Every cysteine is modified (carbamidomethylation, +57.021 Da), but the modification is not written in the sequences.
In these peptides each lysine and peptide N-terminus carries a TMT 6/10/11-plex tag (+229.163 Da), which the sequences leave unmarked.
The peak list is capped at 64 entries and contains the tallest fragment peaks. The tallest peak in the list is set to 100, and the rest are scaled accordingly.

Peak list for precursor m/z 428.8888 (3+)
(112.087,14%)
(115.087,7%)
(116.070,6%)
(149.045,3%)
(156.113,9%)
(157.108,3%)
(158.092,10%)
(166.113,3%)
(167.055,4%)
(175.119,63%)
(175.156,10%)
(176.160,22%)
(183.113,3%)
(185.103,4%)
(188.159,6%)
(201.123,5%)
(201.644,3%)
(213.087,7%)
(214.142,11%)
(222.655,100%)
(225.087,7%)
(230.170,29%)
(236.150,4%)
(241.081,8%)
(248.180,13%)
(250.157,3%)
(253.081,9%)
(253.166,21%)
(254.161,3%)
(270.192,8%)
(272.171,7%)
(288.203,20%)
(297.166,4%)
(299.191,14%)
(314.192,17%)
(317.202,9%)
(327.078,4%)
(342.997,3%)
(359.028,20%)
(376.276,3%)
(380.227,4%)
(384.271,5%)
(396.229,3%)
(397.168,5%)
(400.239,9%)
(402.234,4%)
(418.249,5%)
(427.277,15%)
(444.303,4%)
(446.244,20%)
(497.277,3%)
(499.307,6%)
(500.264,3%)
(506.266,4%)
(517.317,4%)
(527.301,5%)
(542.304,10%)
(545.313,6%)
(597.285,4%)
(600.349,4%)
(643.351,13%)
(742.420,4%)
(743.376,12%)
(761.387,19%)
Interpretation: S(ph)EVTDLRR (90%); or SEVT(ph)DLRR (5%)
The site of the modification is ambiguous.
Formula: C47[13C]4H91N15[15N]O20P
Precursor error: +0.6 ppm
Bond coverage: 5 of 7
Order taken from the database: V3-D5
Marked peaks under the best match:
mz,ion
222.655,y3²⁺
175.119,y1
230.170,cleaved tag
314.192,y2-NH3
427.277,y3-NH3
112.087,imm R-NH3
643.351,y5-NH3
743.376,b5-H3PO4
214.142,y3-NH3²⁺
158.092,y1-NH3
542.304,y4-NH3
270.192,LR internal
527.301,b3-H3PO4
397.168,b1
201.123,VT internal
380.227,y6²⁺
444.303,y3
597.285,a3
742.420,y6-NH3
157.108,y1-H2O
183.113,VT-H2O internal
166.113,y2²⁺
396.229,p-H3PO4³⁺

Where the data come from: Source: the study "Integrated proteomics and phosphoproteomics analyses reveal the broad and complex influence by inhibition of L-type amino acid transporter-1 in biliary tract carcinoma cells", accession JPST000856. Species: Homo sapiens. Experimental condition: strain: KKU-213; material: biliary tract cancer cells; extract: IMAC phosphopeptide enrichment. Digestion protease: trypsin. Recorded on Q Exactive.